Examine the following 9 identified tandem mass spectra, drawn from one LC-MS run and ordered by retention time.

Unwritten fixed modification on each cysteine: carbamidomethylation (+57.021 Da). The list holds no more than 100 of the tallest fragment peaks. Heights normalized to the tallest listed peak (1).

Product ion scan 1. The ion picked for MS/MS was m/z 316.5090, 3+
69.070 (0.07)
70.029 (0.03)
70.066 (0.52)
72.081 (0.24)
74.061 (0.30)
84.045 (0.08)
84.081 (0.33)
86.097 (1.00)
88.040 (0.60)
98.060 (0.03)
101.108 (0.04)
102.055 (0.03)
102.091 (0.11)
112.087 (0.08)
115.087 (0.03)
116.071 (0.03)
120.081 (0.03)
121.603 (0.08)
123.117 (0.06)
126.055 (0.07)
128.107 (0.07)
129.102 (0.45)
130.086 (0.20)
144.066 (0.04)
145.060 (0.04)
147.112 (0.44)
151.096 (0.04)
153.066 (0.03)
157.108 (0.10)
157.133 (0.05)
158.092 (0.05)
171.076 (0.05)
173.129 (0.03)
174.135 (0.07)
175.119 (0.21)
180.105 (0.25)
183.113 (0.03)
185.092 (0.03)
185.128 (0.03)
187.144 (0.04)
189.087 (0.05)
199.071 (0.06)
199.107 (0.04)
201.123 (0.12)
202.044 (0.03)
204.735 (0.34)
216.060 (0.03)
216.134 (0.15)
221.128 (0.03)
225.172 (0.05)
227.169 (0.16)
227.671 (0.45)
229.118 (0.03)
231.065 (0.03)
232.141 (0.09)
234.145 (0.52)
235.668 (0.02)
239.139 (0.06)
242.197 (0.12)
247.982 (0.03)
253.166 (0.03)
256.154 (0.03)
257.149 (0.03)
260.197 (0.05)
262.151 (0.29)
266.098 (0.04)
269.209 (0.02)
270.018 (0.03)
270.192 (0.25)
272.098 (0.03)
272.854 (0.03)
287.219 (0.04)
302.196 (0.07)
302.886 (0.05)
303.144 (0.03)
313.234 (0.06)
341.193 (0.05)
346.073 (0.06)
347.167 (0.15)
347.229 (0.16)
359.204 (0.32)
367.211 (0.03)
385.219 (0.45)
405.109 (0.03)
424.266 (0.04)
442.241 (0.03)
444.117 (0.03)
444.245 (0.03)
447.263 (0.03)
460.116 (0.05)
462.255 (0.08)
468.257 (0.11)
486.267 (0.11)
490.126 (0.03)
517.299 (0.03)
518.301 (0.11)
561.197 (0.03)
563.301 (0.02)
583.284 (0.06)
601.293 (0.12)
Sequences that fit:
1. RIDTDLSK (99%)
Monoisotopic mass: 946.5084 Da; Error: -3.4 ppm; Share of listed intensity explained: 49%; Source protein: Succinate dehydrogenase [ubiquinone] iron-sulfur subunit, mitochondrial (Sdhb, Q9CQA3); Protein's organism: Mus musculus
Assigned peaks:
| m/z | ion |
|---|---|
| 74.061 | y1^2+ |
| 84.081 | imm(K-NH3) |
| 86.097 | imm(L/I) |
| 88.040 | imm(D) |
| 101.108 | imm(K) |
| 112.087 | imm(R-NH3) |
| 129.102 | y1-H2O |
| 130.086 | y1-NH3 |
| 147.112 | y1 |
| 216.134 | y2-H2O |
| 234.145 | y2 |
| 242.197 | a2 |
| 253.166 | b2-NH3 |
| 270.192 | b2 |
| 347.229 | y3 |
| 367.211 | b3-H2O |
| 385.219 | b3 |
| 444.245 | y4-H2O |
| 462.255 | y4 |
| 468.257 | b4-H2O |
| 486.267 | b4 |
| 563.301 | y5 |
| 583.284 | b5-H2O |
| 601.293 | b5 |

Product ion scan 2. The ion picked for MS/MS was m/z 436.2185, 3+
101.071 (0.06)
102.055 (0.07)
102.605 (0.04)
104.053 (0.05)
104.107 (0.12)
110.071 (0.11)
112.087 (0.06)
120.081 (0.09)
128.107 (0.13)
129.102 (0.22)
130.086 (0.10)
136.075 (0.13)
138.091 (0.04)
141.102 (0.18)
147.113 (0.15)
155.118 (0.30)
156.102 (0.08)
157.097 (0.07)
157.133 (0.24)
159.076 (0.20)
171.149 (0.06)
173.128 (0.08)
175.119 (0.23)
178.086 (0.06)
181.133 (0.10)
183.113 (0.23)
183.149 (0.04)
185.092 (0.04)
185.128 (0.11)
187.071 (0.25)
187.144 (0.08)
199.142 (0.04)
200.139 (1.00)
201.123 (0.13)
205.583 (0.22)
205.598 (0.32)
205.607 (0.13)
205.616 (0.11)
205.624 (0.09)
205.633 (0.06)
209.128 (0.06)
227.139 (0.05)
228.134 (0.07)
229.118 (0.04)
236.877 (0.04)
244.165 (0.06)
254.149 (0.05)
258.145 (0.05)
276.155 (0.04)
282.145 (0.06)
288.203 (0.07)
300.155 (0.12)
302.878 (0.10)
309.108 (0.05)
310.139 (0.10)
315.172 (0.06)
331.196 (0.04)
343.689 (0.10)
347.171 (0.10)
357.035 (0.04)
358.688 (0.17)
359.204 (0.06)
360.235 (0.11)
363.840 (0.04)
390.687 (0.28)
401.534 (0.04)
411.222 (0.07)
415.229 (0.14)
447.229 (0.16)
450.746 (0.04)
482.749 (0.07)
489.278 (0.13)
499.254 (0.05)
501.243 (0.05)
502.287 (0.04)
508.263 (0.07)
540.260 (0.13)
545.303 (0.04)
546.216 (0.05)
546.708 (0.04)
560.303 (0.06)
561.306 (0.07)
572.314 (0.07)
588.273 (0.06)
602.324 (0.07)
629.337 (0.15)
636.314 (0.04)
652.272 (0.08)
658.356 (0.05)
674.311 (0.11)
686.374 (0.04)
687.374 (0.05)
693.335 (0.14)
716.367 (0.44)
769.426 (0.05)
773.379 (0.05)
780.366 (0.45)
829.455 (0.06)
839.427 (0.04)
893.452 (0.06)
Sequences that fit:
1. NIDALSGM[+15.9949]EGRK (99%)
Monoisotopic mass: 1305.6347 Da; Error: -0.8 ppm; Share of listed intensity explained: 43%; Source protein: Troponin I, cardiac muscle (Tnni3, P48787); Protein's organism: Mus musculus
Assigned peaks:
| m/z | ion |
|---|---|
| 102.055 | imm(E) |
| 104.053 | imm(M) |
| 112.087 | imm(R-NH3) |
| 129.102 | y1-H2O |
| 130.086 | y1-NH3 |
| 147.113 | y1 |
| 200.139 | a2 |
| 228.134 | b2 |
| 258.145 | internal-LSG |
| 300.155 | internal-IDA |
| 315.172 | y6-CH4SO^2+ |
| 347.171 | y6^2+ |
| 358.688 | y7-CH4SO^2+ |
| 360.235 | y3 |
| 390.687 | y7^2+ |
| 415.229 | y8-CH4SO^2+ |
| 447.229 | y8^2+ |
| 450.746 | y9-CH4SO^2+ |
| 482.749 | y9^2+ |
| 489.278 | y4 |
| 508.263 | y10-CH4SO^2+ |
| 540.260 | y10^2+ |
| 572.314 | y5-CH4SO |
| 629.337 | y6-CH4SO |
| 636.314 | y5 |
| 693.335 | y6 |
| 716.367 | y7-CH4SO |
| 780.366 | y7 |
| 829.455 | y8-CH4SO |
| 893.452 | y8 |

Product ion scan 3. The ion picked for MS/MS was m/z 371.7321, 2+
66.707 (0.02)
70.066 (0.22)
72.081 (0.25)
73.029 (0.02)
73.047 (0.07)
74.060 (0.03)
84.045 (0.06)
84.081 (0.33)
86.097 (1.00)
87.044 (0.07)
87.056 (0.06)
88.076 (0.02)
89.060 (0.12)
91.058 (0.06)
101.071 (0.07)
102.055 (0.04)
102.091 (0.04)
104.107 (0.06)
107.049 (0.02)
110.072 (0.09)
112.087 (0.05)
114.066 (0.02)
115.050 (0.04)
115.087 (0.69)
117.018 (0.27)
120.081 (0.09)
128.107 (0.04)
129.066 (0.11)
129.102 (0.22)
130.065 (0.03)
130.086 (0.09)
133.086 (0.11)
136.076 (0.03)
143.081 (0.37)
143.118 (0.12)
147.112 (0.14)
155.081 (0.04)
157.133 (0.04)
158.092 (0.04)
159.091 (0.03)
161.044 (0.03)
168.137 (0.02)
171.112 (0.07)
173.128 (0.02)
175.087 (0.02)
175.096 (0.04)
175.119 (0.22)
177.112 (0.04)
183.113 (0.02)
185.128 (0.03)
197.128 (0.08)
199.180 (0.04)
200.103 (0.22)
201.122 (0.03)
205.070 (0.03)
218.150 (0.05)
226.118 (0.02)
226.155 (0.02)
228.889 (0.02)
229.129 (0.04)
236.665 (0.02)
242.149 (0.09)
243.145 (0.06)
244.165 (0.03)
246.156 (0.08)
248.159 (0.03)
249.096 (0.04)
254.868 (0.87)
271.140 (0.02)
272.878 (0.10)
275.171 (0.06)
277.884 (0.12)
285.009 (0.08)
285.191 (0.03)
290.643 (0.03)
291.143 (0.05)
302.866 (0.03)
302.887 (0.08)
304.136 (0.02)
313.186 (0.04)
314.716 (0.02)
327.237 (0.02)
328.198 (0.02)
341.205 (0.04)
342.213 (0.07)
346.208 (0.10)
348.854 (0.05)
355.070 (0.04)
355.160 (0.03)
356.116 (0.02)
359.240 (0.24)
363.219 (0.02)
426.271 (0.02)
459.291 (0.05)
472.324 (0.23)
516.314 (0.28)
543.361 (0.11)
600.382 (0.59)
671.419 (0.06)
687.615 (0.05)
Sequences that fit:
1. AAGALLAR (99%)
Monoisotopic mass: 741.4497 Da; Error: -0.1 ppm; Share of listed intensity explained: 42%; Source protein: Glutamate--cysteine ligase regulatory subunit (Gclm, O09172); Protein's organism: Mus musculus
Assigned peaks:
| m/z | ion |
|---|---|
| 86.097 | imm(L/I) |
| 112.087 | imm(R-NH3) |
| 115.087 | a2 |
| 143.081 | b2 |
| 158.092 | y1-NH3 |
| 175.119 | y1 |
| 200.103 | b3 |
| 229.129 | y2-NH3 |
| 236.665 | y4^2+ |
| 242.149 | internal-GAL |
| 243.145 | a4 |
| 246.156 | y2 |
| 271.140 | b4 |
| 313.186 | internal-AGAL |
| 342.213 | y3-NH3 |
| 359.240 | y3 |
| 363.219 | precursor-NH3^2+ |
| 472.324 | y4 |
| 543.361 | y5 |
| 600.382 | y6 |
| 671.419 | y7 |

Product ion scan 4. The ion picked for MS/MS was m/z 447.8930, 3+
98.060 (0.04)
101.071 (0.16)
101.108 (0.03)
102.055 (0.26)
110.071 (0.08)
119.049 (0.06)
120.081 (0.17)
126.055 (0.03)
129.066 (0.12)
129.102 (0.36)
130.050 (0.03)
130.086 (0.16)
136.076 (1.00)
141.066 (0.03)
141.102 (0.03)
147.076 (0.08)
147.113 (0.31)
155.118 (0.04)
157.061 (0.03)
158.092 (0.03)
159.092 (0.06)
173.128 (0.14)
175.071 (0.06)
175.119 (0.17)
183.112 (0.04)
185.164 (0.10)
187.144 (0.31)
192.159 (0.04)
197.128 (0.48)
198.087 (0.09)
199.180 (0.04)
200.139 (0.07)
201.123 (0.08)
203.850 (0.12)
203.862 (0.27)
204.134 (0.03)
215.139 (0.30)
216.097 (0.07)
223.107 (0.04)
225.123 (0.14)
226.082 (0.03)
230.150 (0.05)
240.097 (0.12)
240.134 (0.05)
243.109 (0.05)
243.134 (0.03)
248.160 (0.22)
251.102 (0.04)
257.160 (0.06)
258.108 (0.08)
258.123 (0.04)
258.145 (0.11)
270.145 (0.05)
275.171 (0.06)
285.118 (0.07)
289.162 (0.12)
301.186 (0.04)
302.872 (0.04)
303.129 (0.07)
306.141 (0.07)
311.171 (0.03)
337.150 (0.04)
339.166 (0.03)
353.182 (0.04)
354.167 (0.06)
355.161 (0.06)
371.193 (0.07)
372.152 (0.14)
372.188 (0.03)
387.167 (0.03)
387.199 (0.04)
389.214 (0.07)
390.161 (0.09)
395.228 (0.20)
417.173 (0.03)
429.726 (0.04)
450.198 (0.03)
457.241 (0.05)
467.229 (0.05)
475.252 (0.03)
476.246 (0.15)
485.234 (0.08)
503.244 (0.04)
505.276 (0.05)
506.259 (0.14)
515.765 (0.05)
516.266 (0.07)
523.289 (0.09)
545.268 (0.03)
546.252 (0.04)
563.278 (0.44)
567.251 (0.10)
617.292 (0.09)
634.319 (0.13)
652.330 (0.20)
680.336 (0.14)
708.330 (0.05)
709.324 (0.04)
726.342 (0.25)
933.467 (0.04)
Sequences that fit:
1. SSQSLLYSSNQK (99%)
Monoisotopic mass: 1340.6572 Da; Error: -0.0 ppm; Share of listed intensity explained: 39%
Assigned peaks:
| m/z | ion |
|---|---|
| 101.071 | imm(Q) |
| 101.108 | imm(K) |
| 129.102 | y1-H2O |
| 130.086 | y1-NH3 |
| 136.076 | imm(Y) |
| 147.076 | a2 |
| 147.113 | y1 |
| 157.061 | b2-H2O |
| 175.071 | b2 |
| 257.160 | y2-H2O |
| 258.145 | y2-NH3 |
| 275.171 | y2 |
| 285.118 | b3-H2O |
| 303.129 | b3 |
| 355.161 | y6-NH3^2+ |
| 372.152 | b4-H2O |
| 372.188 | y3-NH3 |
| 389.214 | y3 |
| 390.161 | b4 |
| 417.173 | internal-SSNQ |
| 475.252 | a5 |
| 476.246 | y4 |
| 485.234 | b5-H2O |
| 503.244 | b5 |
| 545.268 | y5-H2O |
| 546.252 | y5-NH3 |
| 563.278 | y5 |
| 708.330 | y6-H2O |
| 726.342 | y6 |

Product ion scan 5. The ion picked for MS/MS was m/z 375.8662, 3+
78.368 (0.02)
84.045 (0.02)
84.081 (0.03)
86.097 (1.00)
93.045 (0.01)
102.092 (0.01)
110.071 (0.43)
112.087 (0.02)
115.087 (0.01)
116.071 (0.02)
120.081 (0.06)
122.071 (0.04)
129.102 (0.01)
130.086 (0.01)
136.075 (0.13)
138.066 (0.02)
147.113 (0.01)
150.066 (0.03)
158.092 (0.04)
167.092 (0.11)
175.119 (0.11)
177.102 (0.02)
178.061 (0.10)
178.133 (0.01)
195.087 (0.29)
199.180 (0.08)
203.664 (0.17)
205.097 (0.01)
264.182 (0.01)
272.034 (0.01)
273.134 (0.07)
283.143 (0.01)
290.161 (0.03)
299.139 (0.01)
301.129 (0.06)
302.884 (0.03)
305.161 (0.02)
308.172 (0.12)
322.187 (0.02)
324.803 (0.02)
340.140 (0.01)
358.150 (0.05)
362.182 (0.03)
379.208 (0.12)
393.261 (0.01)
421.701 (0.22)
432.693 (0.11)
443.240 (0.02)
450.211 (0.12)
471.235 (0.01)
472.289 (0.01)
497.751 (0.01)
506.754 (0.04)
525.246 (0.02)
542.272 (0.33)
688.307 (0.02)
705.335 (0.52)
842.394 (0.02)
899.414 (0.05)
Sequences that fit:
1. ILGHYYGFR (99%)
Monoisotopic mass: 1124.5767 Da; Error: +0.1 ppm; Share of listed intensity explained: 83%; Source protein: Mitochondrial coenzyme A transporter SLC25A42 (Slc25a42, Q8R0Y8); Protein's organism: Mus musculus
Assigned peaks:
| m/z | ion |
|---|---|
| 86.097 | imm(L/I) |
| 110.071 | imm(H) |
| 112.087 | imm(R-NH3) |
| 120.081 | imm(F) |
| 136.075 | imm(Y) |
| 158.092 | y1-NH3 |
| 167.092 | internal-GH-CO |
| 175.119 | y1 |
| 177.102 | internal-GF-CO |
| 195.087 | internal-GH |
| 199.180 | a2 |
| 205.097 | internal-GF |
| 273.134 | internal-HY-CO |
| 301.129 | internal-HY |
| 305.161 | y2-NH3 |
| 308.172 | internal-LGH |
| 322.187 | y2 |
| 358.150 | internal-GHY |
| 362.182 | y3-NH3 |
| 379.208 | y3 |
| 421.701 | y6^2+ |
| 450.211 | y7^2+ |
| 471.235 | internal-LGHY |
| 506.754 | y8^2+ |
| 525.246 | y4-NH3 |
| 542.272 | y4 |
| 688.307 | y5-NH3 |
| 705.335 | y5 |
| 842.394 | y6 |
| 899.414 | y7 |

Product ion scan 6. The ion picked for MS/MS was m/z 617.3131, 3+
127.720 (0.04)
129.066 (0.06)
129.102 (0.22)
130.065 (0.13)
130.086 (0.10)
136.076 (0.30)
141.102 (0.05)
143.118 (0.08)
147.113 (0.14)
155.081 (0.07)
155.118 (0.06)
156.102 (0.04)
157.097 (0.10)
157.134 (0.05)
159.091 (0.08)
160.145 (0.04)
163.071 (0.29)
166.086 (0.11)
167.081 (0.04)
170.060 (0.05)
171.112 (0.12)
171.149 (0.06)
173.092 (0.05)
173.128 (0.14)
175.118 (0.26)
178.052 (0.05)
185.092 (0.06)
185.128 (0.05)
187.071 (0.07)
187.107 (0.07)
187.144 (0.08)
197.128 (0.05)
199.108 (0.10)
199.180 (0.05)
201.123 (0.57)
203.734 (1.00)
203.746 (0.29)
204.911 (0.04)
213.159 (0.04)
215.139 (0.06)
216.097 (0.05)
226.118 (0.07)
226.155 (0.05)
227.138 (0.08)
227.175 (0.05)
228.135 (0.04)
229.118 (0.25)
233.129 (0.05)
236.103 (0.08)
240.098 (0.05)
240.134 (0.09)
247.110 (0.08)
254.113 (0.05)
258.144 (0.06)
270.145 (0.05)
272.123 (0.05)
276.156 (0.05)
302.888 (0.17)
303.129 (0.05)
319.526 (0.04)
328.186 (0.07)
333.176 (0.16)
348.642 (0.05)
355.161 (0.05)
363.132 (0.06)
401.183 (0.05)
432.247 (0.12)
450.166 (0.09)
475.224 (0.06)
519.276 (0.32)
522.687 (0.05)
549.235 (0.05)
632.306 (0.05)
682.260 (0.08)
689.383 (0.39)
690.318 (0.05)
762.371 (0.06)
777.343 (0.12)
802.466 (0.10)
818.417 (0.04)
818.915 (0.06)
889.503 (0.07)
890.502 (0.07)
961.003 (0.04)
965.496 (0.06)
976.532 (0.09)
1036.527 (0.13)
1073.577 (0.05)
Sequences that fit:
1. DIVM[+15.9949]SQSPSSLAVSVGEK (99%)
Monoisotopic mass: 1848.9139 Da; Error: +1.9 ppm; Share of listed intensity explained: 36%
Assigned peaks:
| m/z | ion |
|---|---|
| 129.102 | y1-H2O |
| 130.086 | y1-NH3 |
| 147.113 | y1 |
| 201.123 | a2 |
| 229.118 | b2 |
| 254.113 | internal-SPS-H2O |
| 258.144 | y2-H2O |
| 272.123 | internal-SPS |
| 276.156 | y2 |
| 303.129 | internal-SQS |
| 328.186 | b3 |
| 333.176 | y3 |
| 363.132 | internal-M[+15.9949]SQ |
| 432.247 | y4 |
| 450.166 | internal-M[+15.9949]SQS |
| 475.224 | b4 |
| 519.276 | y5 |
| 689.383 | y7 |
| 690.318 | b6 |
| 777.343 | b7 |
| 802.466 | y8 |
| 889.503 | y9 |
| 890.502 | y9 M+1 |
| 976.532 | y10 |
| 1073.577 | y11 |

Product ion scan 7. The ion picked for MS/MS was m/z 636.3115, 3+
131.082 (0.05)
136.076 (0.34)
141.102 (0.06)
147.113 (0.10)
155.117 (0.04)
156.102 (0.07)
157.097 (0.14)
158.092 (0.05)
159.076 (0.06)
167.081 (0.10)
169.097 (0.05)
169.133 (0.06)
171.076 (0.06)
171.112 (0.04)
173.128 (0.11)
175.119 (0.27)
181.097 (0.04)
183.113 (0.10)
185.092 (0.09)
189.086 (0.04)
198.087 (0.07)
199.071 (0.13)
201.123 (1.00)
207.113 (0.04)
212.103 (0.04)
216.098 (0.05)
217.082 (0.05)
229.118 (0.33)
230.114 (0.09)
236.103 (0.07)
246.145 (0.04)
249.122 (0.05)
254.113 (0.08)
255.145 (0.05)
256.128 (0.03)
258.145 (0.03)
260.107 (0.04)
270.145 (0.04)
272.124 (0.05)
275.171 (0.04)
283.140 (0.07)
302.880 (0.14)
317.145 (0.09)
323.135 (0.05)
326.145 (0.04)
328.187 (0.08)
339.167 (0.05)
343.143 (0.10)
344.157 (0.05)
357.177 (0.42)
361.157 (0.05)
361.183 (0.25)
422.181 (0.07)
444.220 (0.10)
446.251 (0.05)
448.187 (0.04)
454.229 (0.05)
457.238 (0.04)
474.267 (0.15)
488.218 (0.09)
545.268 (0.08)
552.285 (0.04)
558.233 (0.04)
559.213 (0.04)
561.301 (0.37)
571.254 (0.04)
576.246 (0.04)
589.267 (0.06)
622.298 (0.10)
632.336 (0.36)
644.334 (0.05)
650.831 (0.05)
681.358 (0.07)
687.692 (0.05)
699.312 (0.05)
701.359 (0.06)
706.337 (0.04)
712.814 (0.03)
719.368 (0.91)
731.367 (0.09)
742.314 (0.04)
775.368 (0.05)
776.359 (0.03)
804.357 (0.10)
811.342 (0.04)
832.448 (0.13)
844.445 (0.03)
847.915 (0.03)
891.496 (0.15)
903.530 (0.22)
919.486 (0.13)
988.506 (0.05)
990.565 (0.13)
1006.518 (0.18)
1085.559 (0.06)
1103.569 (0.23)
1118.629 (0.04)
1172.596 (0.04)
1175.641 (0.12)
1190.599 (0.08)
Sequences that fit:
1. DIQMTQSPSSLSASLGER (99%)
Monoisotopic mass: 1905.9102 Da; Error: +1.3 ppm; Share of listed intensity explained: 65%
Assigned peaks:
| m/z | ion |
|---|---|
| 131.082 | internal-SA-CO |
| 157.097 | internal-SP-CO |
| 158.092 | y1-NH3 |
| 159.076 | internal-SA |
| 167.081 | internal-SP-H2O |
| 171.112 | internal-LG |
| 175.119 | y1 |
| 181.097 | y3^2+ |
| 185.092 | internal-SP |
| 198.087 | internal-QS-H2O |
| 201.123 | a2 |
| 212.103 | internal-TQ-H2O |
| 216.098 | internal-QS |
| 229.118 | b2 |
| 230.114 | internal-TQ |
| 254.113 | internal-SPS-H2O |
| 258.145 | internal-SLG |
| 260.107 | internal-QM |
| 272.124 | internal-SPS |
| 317.145 | internal-TQS |
| 339.167 | b3-H2O |
| 343.143 | internal-QMT-H2O |
| 344.157 | y3-NH3 |
| 357.177 | b3 |
| 361.157 | internal-QMT |
| 361.183 | y3 |
| 448.187 | internal-MTQS |
| 457.238 | y4-NH3 |
| 474.267 | y4 |
| 488.218 | b4 |
| 552.285 | y11^2+ |
| 561.301 | y5 |
| 571.254 | b5-H2O |
| 589.267 | b5 |
| 632.336 | y6 |
| 650.831 | y13-H2O^2+ |
| 699.312 | b6-H2O |
| 701.359 | y7-H2O |
| 719.368 | y7 |
| 776.359 | a7 |
| 804.357 | b7 |
| 832.448 | y8 |
| 919.486 | y9 |
| 988.506 | y10-H2O |
| 1006.518 | y10 |
| 1085.559 | y11-H2O |
| 1103.569 | y11 |
| 1172.596 | y12-H2O |
| 1190.599 | y12 |

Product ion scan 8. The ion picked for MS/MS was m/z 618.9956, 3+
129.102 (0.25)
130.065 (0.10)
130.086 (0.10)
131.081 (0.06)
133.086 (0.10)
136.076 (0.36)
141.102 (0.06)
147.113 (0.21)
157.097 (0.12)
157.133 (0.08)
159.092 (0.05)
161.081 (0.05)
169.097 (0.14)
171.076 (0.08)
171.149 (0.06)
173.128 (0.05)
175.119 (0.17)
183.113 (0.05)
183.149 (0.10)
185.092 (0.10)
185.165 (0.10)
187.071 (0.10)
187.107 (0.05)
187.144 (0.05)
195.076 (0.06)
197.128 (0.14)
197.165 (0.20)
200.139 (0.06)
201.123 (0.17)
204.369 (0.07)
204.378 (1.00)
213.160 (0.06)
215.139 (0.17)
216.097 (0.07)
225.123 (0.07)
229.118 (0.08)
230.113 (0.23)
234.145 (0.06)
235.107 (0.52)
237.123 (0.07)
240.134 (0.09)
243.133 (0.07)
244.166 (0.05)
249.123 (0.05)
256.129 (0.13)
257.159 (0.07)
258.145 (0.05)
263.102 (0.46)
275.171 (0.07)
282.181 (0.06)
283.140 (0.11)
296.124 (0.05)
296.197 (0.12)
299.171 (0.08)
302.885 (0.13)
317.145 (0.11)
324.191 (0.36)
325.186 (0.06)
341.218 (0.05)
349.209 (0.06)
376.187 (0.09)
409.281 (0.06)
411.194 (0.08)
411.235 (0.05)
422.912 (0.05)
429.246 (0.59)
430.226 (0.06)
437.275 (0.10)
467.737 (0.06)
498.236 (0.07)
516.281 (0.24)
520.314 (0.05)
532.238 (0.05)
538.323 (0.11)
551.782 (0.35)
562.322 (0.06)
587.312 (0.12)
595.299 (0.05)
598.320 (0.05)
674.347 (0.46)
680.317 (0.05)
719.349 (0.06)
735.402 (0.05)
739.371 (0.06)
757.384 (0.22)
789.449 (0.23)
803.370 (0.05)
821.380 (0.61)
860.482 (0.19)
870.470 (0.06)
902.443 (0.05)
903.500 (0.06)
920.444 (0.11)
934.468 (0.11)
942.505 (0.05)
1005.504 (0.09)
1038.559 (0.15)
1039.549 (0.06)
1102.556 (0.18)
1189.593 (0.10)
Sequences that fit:
1. [-17.0265]-QIVLTQSPAIM[+15.9949]SASPGQK (99%)
Monoisotopic mass: 1853.9557 Da; Error: +5.0 ppm; Share of listed intensity explained: 45%
Assigned peaks:
| m/z | ion |
|---|---|
| 129.102 | y1-H2O |
| 130.086 | y1-NH3 |
| 147.113 | y1 |
| 197.128 | a2 |
| 225.123 | b2 |
| 256.129 | internal-SPA |
| 257.159 | y2-H2O |
| 258.145 | y2-NH3 |
| 275.171 | y2 |
| 282.181 | internal-PAI |
| 283.140 | internal-PGQ |
| 296.197 | a3 |
| 317.145 | internal-TQS |
| 324.191 | b3 |
| 409.281 | a4 |
| 411.194 | y8^2+ |
| 411.235 | y4-H2O |
| 429.246 | y4 |
| 430.226 | internal-LTQS |
| 437.275 | b4 |
| 467.737 | y9^2+ |
| 516.281 | y5 |
| 520.314 | b5-H2O |
| 538.323 | b5 |
| 551.782 | y11^2+ |
| 587.312 | y6 |
| 595.299 | y12^2+ |
| 674.347 | y7 |
| 735.402 | b7-H2O |
| 757.384 | y15-H2O^2+ |
| 803.370 | y8-H2O |
| 821.380 | y8 |
| 870.470 | y9-CH4SO |
| 903.500 | b9-H2O |
| 934.468 | y9 |
| 1005.504 | y10 |
| 1038.559 | y11-CH4SO |
| 1102.556 | y11 |
| 1189.593 | y12 |

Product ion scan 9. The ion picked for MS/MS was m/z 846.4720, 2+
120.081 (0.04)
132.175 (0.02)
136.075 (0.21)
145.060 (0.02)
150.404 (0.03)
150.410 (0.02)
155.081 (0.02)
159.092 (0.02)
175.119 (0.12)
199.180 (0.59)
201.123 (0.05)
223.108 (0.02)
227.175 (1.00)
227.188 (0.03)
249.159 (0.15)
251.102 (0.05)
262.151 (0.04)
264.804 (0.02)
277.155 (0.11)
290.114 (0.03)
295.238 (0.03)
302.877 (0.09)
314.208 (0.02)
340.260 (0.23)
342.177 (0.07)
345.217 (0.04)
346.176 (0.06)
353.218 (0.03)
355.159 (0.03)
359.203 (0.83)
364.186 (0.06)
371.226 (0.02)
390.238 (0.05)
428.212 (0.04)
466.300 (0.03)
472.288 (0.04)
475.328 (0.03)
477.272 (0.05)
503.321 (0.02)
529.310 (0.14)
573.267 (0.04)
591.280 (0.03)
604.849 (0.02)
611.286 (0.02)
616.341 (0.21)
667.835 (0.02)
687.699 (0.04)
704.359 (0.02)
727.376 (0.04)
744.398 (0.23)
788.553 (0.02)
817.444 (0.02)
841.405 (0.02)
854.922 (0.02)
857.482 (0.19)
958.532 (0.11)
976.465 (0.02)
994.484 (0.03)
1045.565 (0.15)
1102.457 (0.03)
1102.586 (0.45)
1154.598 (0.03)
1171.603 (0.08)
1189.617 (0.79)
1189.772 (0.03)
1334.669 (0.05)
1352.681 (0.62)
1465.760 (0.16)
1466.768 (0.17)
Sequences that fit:
1. LLIYSGSTLQSGIPSR (99%)
Monoisotopic mass: 1690.9254 Da; Error: +2.4 ppm; Share of listed intensity explained: 88%
Assigned peaks:
| m/z | ion |
|---|---|
| 136.075 | imm(Y) |
| 145.060 | internal-SG |
| 175.119 | y1 |
| 199.180 | a2 |
| 223.108 | internal-YS-CO |
| 227.175 | b2 |
| 249.159 | internal-IY-CO |
| 251.102 | internal-YS |
| 262.151 | y2 |
| 277.155 | internal-IY |
| 340.260 | b3 |
| 342.177 | y3-NH3 |
| 346.176 | internal-IYS-H2O |
| 359.203 | y3 |
| 364.186 | internal-IYS |
| 390.238 | internal-LIY |
| 472.288 | y4 |
| 475.328 | a4 |
| 477.272 | internal-LIYS |
| 503.321 | b4 |
| 529.310 | y5 |
| 616.341 | y6 |
| 667.835 | y13-H2O^2+ |
| 727.376 | y7-NH3 |
| 744.398 | y7 |
| 817.444 | b8-H2O |
| 857.482 | y8 |
| 958.532 | y9 |
| 1045.565 | y10 |
| 1102.586 | y11 |
| 1171.603 | y12-H2O |
| 1189.617 | y12 |
| 1334.669 | y13-H2O |
| 1352.681 | y13 |
| 1465.760 | y14 |
| 1466.768 | y14 M+1 |

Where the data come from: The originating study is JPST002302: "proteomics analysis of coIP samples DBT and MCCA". Organism of origin: Mus musculus. Recorded for this sample: treatment: IgG control pull-down. Enzyme used for proteolysis: trypsin. Fragment spectra were generated by HCD and measured on Q Exactive.